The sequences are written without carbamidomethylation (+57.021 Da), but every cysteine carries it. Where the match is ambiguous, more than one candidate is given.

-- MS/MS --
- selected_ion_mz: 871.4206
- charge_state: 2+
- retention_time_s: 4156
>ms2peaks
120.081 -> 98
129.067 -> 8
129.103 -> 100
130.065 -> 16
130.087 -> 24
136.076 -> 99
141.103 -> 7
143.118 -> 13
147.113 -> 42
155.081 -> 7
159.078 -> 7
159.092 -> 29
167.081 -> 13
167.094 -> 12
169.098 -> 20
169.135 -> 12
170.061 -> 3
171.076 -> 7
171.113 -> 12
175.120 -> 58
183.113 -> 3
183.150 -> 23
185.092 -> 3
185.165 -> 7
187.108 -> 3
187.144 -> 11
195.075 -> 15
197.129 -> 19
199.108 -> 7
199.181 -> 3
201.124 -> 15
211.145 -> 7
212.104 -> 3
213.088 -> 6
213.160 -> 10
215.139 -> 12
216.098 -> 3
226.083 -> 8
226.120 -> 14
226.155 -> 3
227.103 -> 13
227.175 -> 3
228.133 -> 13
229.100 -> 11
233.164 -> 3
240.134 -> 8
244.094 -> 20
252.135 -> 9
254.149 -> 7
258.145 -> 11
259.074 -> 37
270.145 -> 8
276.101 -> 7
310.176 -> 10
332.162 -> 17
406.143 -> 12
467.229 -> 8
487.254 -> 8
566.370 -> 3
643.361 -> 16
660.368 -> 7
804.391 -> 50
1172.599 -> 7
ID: QM[Oxidation]FFPATVPAYYYK, strong
PTMs: oxidation on M2
Formula: C86H116N16O21S
Theoretical neutral mass: 1740.8222 Da
Bonds covered: 5 of 13
Residues whose order the peaks leave open: Q1-M2, P5-V8, P9-Y12
Ion assignments:
| m/z | ion |
|---|---|
| 147.113 | y1 |
| 310.176 | y2 |
| 804.391 | y6 |
| 1172.599 | y10 |
| 276.101 | b2 |
| 129.103 | y1-H2O |
| 130.087 | y1-NH3 |
| 212.104 | b2-CH4SO |
| 259.074 | b2-NH3 |
| 406.143 | b3-NH3 |
| 252.135 | int PAT-H2O |
| 270.145 | int PAT |
| 332.162 | int PAY |
| 120.081 | immonium F |
| 136.076 | immonium Y |

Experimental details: The specimen is from Arabidopsis thaliana. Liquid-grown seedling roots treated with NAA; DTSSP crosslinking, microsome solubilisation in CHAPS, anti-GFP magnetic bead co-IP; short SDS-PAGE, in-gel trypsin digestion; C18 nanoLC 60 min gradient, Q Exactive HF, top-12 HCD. The sample: strain: Col-0; material: roots; treatment: naphthyl acetic acid; dose: 5 µM; time: 3 days after treatment (17 days growth); medium: 0.3x Murashige and Skoog, 1% sucrose, liquid; extract: anti-GFP co-immunoprecipitation of crosslinked microsomes. Proteolysis: trypsin.